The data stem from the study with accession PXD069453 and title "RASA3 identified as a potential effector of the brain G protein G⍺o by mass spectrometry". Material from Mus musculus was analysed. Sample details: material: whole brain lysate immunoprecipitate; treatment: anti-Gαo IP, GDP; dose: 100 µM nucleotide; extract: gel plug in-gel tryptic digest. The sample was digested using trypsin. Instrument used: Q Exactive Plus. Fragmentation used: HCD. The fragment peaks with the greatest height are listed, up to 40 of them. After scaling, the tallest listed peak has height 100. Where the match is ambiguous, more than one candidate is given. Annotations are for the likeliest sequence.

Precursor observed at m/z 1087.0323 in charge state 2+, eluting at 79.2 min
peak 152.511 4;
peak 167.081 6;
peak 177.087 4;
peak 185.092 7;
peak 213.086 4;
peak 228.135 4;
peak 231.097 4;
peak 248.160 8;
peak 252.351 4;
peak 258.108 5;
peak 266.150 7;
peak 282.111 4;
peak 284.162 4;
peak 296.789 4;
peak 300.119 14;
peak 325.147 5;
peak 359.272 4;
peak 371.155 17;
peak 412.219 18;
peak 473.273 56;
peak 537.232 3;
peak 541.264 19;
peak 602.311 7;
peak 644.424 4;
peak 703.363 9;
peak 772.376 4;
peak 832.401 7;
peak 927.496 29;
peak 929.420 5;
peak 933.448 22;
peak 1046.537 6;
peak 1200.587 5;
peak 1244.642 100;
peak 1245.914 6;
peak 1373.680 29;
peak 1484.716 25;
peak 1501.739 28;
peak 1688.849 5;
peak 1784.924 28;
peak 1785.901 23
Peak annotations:
mz,ion
248.160,y2 +TK
473.273,y4 +PQ
602.311,y5 +E
703.363,y6 +T
832.401,y7 +E
933.448,y8 +T
1046.537,y9 +L
1244.642,y11 +PT
1373.680,y12 +E
1501.739,y13 +Q
231.097,b2 +ET
929.420,b9
1484.716,y13-NH3
213.086,b2-H2O
300.119,b3-H2O
371.155,b4-H2O
167.081,internal-PS-H2O
185.092,internal-PS
228.135,internal-VQ
258.108,internal-QE
266.150,internal-PSV-H2O
284.162,internal-PSV
412.219,internal-PSVQ
541.264,internal-PSVQE
Leading candidate: ETSAPSVQEPTLTETEPQTK
Est. probability: 99%
Mods: none | Matched intensity: 75% | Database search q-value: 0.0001 | Stretches of unproven order: E1-T2, S3-V7, P10-T11, P17-Q18, T19-K20